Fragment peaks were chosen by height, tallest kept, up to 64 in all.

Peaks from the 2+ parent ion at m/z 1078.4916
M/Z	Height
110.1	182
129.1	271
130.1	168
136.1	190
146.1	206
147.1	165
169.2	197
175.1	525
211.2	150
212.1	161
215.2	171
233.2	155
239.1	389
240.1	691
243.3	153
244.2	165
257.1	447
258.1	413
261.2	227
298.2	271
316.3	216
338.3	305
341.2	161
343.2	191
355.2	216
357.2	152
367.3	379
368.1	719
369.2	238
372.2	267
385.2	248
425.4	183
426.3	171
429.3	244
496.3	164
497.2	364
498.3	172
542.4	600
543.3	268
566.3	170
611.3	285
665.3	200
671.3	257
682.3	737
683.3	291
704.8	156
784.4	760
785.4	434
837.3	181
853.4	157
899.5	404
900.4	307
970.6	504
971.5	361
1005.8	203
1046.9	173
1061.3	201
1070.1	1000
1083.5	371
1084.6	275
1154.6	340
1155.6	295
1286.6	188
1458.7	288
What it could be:
1. QQQENAGDMALADLEGFYR (prob. 99%)
Calculated mass: 2154.9640 Da
Precursor error: +2.1 ppm
Matched intensity: 58%
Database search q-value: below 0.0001
Measured neutral mass: 2154.969 Da
Fragment assignments: y1 (175.1), y2 (338.3), y4 (542.4), y6 (784.4), y7 (899.5), y8 (970.6), y9 (1083.5), y10 (1154.6), b2 (257.1), b3 (385.2), b2-18 (239.1), b2-17 (240.1), b3-18 (367.3), b3-17 (368.1), b4-18 (496.3), b4-17 (497.2), b5-17 (611.3), b6-17 (682.3), b8-18 (853.4), a3 (357.2), y5 or a6 (671.3), imm(Y) (136.1), b3-17 isotope (369.2), y4 isotope (543.3), b6-17 isotope (683.3), y6 isotope (785.4), y8 isotope (971.5), y9 isotope (1084.6), y10 isotope (1155.6)

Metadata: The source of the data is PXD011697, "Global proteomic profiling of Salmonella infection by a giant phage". Experimental condition: organism: Salmonella enterica serovar Typhimurium; material: cells; medium: M9CA medium with glucose. For digestion, trypsin was used. The mass spectrometer was Orbitrap Fusion Lumos. Fragment m/z values are accurate only to about 0.5.